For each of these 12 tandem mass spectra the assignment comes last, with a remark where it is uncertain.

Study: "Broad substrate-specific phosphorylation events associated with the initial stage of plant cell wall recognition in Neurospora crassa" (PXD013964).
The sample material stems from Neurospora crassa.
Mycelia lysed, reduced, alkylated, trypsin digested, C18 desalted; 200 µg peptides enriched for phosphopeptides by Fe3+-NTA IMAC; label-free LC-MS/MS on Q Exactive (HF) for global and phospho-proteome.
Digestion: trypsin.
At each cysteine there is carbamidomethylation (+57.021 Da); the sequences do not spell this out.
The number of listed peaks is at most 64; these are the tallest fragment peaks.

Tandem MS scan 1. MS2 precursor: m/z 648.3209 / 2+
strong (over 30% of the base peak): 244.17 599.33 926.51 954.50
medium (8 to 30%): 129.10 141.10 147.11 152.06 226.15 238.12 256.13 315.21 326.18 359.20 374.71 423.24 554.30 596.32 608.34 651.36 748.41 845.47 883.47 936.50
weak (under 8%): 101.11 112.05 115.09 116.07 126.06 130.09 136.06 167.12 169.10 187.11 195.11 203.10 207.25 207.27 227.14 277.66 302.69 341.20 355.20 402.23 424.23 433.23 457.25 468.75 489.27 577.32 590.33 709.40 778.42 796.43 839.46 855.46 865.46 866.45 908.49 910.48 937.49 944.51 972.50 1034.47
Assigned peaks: y1 +K at 147.11, y2 +P at 244.17, y3 +A at 315.21, y4 +S at 402.23, y5 +S at 489.27, b2 +TT at 203.10, b3 +R at 359.20, y1-H2O at 129.10, y1-NH3 at 130.09, y2-H2O at 226.15, y2-NH3 at 227.14, y9-H3PO4 at 839.46, b6-H3PO4 at 596.32, b7-H3PO4 at 709.40, b7-H3PO4²⁺ at 355.20, b8-H3PO4 at 796.43, b9-H3PO4 at 883.47, b10-H3PO4 at 954.50, b10-H2O at 1034.47, p-H3PO4²⁺ at 599.33, int PA-CO at 141.10, int PA at 169.10, int SAP-H2O at 238.12, int SAP at 256.13, immonium K at 101.11
Putative peptide: TTRPAS[Phospho]ISSAPK 95%
Calculated mass: 1294.6282 Da | Precursor mass error: -0.8 ppm

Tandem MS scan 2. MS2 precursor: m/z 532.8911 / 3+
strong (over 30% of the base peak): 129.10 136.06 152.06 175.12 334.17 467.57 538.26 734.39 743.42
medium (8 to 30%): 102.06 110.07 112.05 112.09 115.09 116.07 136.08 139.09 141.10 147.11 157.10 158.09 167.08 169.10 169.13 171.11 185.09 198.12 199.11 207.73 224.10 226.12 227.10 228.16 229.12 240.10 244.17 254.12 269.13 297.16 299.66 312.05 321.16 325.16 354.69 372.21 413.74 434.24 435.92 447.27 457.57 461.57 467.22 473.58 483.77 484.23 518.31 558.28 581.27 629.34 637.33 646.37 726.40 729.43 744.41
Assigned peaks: y1 +R at 175.12, y3 +YE at 467.22, y4 +A at 538.26, y5 +V at 637.33, y6 +P at 734.39, y1-NH3 at 158.09, b2-NH3 at 269.13, b5-H3PO4²⁺ at 299.66, a1 at 102.06, immonium R-NH3 at 112.09, immonium Y at 136.08
Putative peptide: ERSS[Phospho]RS[Phospho]PVAYER 50% or ERS[Phospho]SRS[Phospho]PVAYER 45%
Localization is not certain.

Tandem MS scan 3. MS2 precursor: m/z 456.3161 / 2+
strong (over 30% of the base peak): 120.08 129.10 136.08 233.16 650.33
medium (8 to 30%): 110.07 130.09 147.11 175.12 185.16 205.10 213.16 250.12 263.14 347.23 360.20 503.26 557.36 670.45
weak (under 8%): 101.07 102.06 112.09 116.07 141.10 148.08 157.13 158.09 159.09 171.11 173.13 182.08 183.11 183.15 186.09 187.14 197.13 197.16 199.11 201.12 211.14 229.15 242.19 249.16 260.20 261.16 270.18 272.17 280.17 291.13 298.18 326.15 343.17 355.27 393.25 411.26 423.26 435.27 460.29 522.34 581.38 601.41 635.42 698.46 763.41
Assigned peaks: y1 +K at 147.11, y2 +L at 260.20, y3 +S at 347.23, y5 +PI at 557.36, y6 +L at 670.45, b2 +IK at 242.19, b3 +L at 355.27, y1-H2O at 129.10, y1-NH3 at 130.09, y5-H2O²⁺ at 270.18, b6-NH3 at 635.42
Putative peptide: IKLPISLK 90%
Calculated mass: 910.6215 Da | Precursor mass error: -4.3 ppm

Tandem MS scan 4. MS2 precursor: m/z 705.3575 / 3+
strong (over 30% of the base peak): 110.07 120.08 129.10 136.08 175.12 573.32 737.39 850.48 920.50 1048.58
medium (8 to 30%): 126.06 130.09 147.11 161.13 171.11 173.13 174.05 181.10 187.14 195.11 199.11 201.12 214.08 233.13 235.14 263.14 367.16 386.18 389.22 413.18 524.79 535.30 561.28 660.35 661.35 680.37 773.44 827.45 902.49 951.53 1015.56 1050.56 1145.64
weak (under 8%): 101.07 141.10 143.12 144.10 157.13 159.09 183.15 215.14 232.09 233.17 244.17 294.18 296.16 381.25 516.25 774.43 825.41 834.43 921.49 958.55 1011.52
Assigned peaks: y1 +R at 175.12, y5 at 561.28, y6 +V at 660.35, y7 +L at 773.44, y9 +TH at 1011.52, y14²⁺ at 834.43, y3-NH3 at 386.18, immonium H at 110.07, immonium F at 120.08, immonium Y at 136.08
Putative peptide: DSFPYHDKITHLVASPMR 90%
Calculated mass: 2113.0415 Da | Precursor mass error: +4.3 ppm

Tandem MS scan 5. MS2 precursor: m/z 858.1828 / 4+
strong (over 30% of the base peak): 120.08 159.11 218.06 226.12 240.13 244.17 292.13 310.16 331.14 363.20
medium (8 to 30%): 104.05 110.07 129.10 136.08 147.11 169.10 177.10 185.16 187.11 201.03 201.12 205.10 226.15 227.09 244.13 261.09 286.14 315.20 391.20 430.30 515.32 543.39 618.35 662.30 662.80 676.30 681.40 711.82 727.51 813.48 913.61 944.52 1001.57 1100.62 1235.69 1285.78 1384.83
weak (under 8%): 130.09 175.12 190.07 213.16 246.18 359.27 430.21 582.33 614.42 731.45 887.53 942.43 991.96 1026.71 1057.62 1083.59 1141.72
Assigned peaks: y1 +K at 147.11, y2 +P at 244.17, y3 +A at 315.20, y5 +SL at 515.32, y8 +NAL at 813.48, y9 +M at 944.52, b2 +VS at 187.11, b3 +G at 244.13, b4 +F at 391.20, y1-H2O at 129.10, y1-NH3 at 130.09, y2-H2O at 226.15, b2-H2O at 169.10, b3-H2O at 226.12, a2 at 159.11, a4 at 363.20, int VGE at 286.14, int SGF at 292.13, int LMNA at 430.21, immonium M at 104.05, immonium H at 110.07, immonium F at 120.08, immonium Y at 136.08
Putative peptide: VSGFVGEVLDEERDGNHALGQYLMNALSLAPK 90%
Calculated mass: 3428.7035 Da | Precursor mass error: -0.4 ppm

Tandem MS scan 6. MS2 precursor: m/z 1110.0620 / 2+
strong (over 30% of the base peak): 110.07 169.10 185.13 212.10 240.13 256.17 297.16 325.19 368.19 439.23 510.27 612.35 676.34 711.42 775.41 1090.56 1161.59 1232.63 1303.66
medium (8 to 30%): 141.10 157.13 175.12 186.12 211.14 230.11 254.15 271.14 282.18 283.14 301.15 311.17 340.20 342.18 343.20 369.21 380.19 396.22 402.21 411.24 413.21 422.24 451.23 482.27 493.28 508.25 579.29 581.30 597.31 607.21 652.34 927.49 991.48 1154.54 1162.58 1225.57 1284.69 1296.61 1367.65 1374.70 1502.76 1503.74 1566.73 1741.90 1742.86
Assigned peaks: y1 +R at 175.12, y5 at 579.29, y6 +P at 676.34, y7 +V at 775.41, y9 +TD at 991.48, y10 +Y at 1154.54, y11 +A at 1225.57, y12 +A at 1296.61, y13 +A at 1367.65, y16 +GAA at 1566.73, b2 +AL at 185.13, b3 +A at 256.17, b4 +S at 343.20, y4-CH4SO at 402.21, y6-CH4SO at 612.35, y13-CH4SO at 1303.66, y14-CH4SO at 1374.70, y16-CH4SO at 1502.76, b4-H2O at 325.19, b5-H2O at 396.22, b6-H2O at 493.28, a2 at 157.13, int ASA-H2O at 212.10, int ASA at 230.11, int APA at 240.13, int PAAG at 297.16, int APAA at 311.17, int PAAGA at 368.19, int PAAGAA at 439.23
Putative peptide: ALASAPAAGAAAAAYTDVPISGM[Oxidation]R 99%
Calculated mass: 2218.1052 Da | Precursor mass error: +1.9 ppm

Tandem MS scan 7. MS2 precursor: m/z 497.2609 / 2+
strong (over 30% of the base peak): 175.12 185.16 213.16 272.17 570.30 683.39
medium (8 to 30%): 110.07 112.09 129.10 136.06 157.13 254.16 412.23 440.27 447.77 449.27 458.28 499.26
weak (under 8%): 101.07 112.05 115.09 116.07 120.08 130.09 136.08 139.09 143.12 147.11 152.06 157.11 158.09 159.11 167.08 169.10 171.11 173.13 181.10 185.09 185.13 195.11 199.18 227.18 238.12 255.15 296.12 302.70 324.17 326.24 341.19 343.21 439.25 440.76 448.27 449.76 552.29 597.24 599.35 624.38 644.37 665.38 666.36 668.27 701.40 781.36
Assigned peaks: y1 +R at 175.12, y2 +P at 272.17, y5 +SAS[Phospho] at 597.24, y6 +A at 668.27, y7 +L at 781.36, b2 +VI at 213.16, b3 +L at 326.24, y1-H2O at 157.11, y1-NH3 at 158.09, y2-H2O at 254.16, y2-NH3 at 255.15, y3-H3PO4 at 341.19, y4-H3PO4 at 412.23, y5-H3PO4 at 499.26, y6-H3PO4 at 570.30, y7-H3PO4 at 683.39, a2 at 185.16, int LA-CO at 157.13, int LA at 185.13, int IL-CO at 199.18, int IL at 227.18, immonium R-NH3 at 112.09
Putative peptide: VILASAS[Phospho]PR 95% or VILAS[Phospho]ASPR 5%
Localization is not certain.
Calculated mass: 992.5056 Da | Precursor mass error: +1.7 ppm

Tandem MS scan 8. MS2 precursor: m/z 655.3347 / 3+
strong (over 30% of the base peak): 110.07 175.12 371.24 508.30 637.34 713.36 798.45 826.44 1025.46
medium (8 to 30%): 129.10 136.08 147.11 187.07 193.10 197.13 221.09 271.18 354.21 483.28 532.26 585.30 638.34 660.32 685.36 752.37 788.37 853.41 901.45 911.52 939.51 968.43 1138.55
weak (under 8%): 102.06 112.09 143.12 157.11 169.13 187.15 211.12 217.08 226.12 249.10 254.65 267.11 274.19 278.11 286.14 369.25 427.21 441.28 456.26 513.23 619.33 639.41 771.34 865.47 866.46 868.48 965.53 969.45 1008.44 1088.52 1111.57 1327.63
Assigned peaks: y1 +R at 175.12, y2 +V at 274.19, y3 +P at 371.24, y4 +H at 508.30, y4²⁺ at 254.65, y5 +E at 637.34, y6 +D at 752.37, y7 +T at 853.41, y7²⁺ at 427.21, y8 +D at 968.43, y9 +G at 1025.46, y9²⁺ at 513.23, y10 +L at 1138.55, b4 at 456.26, b5 +E at 585.30, b7 +AG at 713.36, b8 +L at 826.44, b11 +LGD at 1111.57, y1-H2O at 157.11, y3-NH3 at 354.21, y5-H2O at 619.33, y9-NH3 at 1008.44, b2-NH3 at 211.12, b15-H2O²⁺ at 788.37, a7 at 685.36, a8 at 798.45, int PV-CO at 169.13, int PV at 197.13, int DT at 217.08, int EH-H2O at 249.10, int EH at 267.11, int LGD at 286.14, immonium E at 102.06, immonium H at 110.07, immonium R-NH3 at 112.09
Putative peptide: ARVEEAGLLGDTDEHPVR 99%
Calculated mass: 1962.9759 Da | Precursor mass error: +3.2 ppm

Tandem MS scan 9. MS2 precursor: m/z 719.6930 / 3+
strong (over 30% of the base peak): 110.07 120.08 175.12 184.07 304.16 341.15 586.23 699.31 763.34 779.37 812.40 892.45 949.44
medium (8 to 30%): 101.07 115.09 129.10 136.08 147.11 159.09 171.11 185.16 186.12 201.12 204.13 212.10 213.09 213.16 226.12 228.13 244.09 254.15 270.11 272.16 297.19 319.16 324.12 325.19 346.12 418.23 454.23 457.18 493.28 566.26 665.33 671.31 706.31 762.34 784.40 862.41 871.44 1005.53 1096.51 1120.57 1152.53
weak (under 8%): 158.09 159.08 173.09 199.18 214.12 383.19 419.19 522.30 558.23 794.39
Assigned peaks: y1 +R at 175.12, y2 +E at 304.16, y3 +D at 419.19, y4 +F at 566.26, y5 +V at 665.33, y6 +N at 779.37, y7 +I at 892.45, y8 +L at 1005.53, y9 +D at 1120.57, b4 at 457.18, b5 +E at 586.23, b6 +L at 699.31, b7 +I at 812.40, b10 +PQD at 1152.53, y1-NH3 at 158.09, y6-NH3 at 762.34, b7-H2O at 794.39, a5 at 558.23, a6 at 671.31, a7 at 784.40, int NV-CO at 186.12, int NV at 214.12, int PQ at 226.12, int IN at 228.13, int QD at 244.09, int PQD at 341.15, int IPQD at 454.23, int HELI at 493.28, immonium Q at 101.07, immonium H at 110.07, immonium F at 120.08
Putative peptide: DGFHELIPQDLINVFDER 99%
Calculated mass: 2156.0538 Da | Precursor mass error: +1.5 ppm

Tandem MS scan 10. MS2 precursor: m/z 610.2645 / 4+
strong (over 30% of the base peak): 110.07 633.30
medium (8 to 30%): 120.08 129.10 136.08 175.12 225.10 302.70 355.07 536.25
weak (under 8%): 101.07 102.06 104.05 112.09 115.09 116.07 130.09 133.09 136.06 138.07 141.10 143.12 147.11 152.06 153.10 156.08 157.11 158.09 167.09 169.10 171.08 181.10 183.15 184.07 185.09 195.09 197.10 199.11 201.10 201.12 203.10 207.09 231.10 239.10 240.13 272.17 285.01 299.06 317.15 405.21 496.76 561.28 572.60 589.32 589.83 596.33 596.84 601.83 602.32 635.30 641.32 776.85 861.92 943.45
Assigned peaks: y1 +R at 175.12, y3 +TE at 405.21, y4 +M at 536.25, y5 +P at 633.30, y5²⁺ at 317.15, b2 +HS at 225.10, y1-H2O at 157.11, y1-NH3 at 158.09, y15-H3PO4²⁺ at 776.85, y17-H3PO4²⁺ at 861.92, y18-H3PO4²⁺ at 943.45, b2-H2O at 207.09, a2 at 197.10, int GH-CO at 167.09, int GH at 195.09, int TE-CO at 203.10, int TE at 231.10, immonium E at 102.06, immonium M at 104.05, immonium H at 110.07, immonium R-NH3 at 112.09, immonium Y at 136.08
Putative peptide: HSTEYGLTRPGS[Phospho]GMGGHPMTER 55% or HSTEYGLT[Phospho]RPGSGMGGHPMTER 30%
Localization is not certain.

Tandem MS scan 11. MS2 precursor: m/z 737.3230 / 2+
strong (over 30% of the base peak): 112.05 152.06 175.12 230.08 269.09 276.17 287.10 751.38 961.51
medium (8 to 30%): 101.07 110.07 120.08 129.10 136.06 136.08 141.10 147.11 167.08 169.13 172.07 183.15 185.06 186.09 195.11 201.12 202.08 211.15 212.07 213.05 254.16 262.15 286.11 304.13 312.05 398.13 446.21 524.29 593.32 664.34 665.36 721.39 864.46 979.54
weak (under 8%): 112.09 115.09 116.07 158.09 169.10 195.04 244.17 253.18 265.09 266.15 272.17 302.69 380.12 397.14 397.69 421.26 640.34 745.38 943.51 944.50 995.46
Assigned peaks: y1 +R at 175.12, y2 +S at 262.15, y4 +YV at 524.29, b2 +DN at 230.08, b3 +G at 287.10, y1-NH3 at 158.09, y6-H3PO4 at 664.34, y7-H3PO4 at 751.38, y8-H3PO4 at 864.46, y9-H3PO4 at 961.51, b2-H2O at 212.07, b2-NH3 at 213.05, b3-H2O at 269.09, b4-H2O at 397.14, b4-NH3 at 398.13, a2 at 202.08, int NG at 172.07, int PL-CO at 183.15, int GQ at 186.09, int LS at 201.12, int PL at 211.15, immonium Q at 101.07, immonium R-NH3 at 112.09, immonium Y at 136.08
Putative peptide: DNGQPLSAS[Phospho]YVSR 90% or DNGQPLS[Phospho]ASYVSR 5%
Localization is not certain.
Calculated mass: 1472.6297 Da | Precursor mass error: +1.2 ppm

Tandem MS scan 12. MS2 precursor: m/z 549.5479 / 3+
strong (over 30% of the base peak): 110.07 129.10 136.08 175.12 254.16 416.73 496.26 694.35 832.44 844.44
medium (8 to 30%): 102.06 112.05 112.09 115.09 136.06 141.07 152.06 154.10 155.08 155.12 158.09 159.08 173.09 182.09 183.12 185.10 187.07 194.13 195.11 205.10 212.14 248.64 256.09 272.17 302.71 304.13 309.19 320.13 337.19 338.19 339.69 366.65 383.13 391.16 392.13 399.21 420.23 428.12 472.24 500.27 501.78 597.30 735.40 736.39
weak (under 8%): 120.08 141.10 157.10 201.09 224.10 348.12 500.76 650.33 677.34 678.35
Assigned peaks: y1 +R at 175.12, y3 +SH at 399.21, y4 +P at 496.26, y4²⁺ at 248.64, b2 +AD at 187.07, y1-NH3 at 158.09, y6-H3PO4²⁺ at 339.69, y7-H3PO4 at 735.40, y8-H3PO4 at 832.44, y8-H3PO4²⁺ at 416.73, b3-H3PO4 at 256.09, a2 at 159.08, int PG at 155.08, int AE-CO at 173.09, int AE at 201.09, immonium E at 102.06, immonium H at 110.07, immonium R-NH3 at 112.09, immonium Y at 136.08
Putative peptide: ADS[Phospho]YAEPGS[Phospho]LPSHR 65% or ADSY[Phospho]AEPGS[Phospho]LPSHR 35%
Localization is not certain.